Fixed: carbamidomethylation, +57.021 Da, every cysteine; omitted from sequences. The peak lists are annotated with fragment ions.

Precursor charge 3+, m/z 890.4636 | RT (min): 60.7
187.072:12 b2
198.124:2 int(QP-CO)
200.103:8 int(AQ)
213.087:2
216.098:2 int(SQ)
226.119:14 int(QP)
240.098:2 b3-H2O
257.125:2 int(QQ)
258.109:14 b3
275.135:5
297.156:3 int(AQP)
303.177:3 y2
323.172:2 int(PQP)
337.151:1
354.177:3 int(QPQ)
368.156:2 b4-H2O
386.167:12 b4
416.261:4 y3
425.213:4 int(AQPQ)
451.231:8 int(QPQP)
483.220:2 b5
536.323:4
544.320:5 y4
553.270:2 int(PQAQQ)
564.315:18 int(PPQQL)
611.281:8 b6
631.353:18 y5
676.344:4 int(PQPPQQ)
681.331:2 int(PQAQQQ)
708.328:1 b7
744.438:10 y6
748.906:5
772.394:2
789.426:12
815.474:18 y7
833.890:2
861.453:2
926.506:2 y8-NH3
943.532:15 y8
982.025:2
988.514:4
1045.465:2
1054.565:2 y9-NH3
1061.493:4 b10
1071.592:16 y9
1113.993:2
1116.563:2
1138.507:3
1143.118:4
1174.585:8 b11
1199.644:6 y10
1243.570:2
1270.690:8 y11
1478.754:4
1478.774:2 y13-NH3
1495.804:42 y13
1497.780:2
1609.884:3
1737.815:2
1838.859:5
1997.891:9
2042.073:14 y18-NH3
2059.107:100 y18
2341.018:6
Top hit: DAAQPQPPQQLPQAQQQALSQLQR
Conf.: 0.99
Competing matches: none found
Mods: none; Formula: C113H185N37O38; Calculated monoisotopic mass: 2668.3681 Da; Precursor mass error: +0.3 ppm; Share of listed intensity explained: 82%; Protein: Uncharacterized protein (SMACR_00261, A0A8S9A432); Location: 950-973; Precursor neutral mass: 2668.369 Da

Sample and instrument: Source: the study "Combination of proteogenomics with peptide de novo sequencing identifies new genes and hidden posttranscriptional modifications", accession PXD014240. The sample under study is from Sordaria macrospora. Sample conditions: strain: R19027 (wild type); genotype: wild type; genome: PRJNA391581; material: mycelium; time: 7 days; medium: BMM liquid medium; method: trypsin digestion, pH 8. The digest was prepared with trypsin.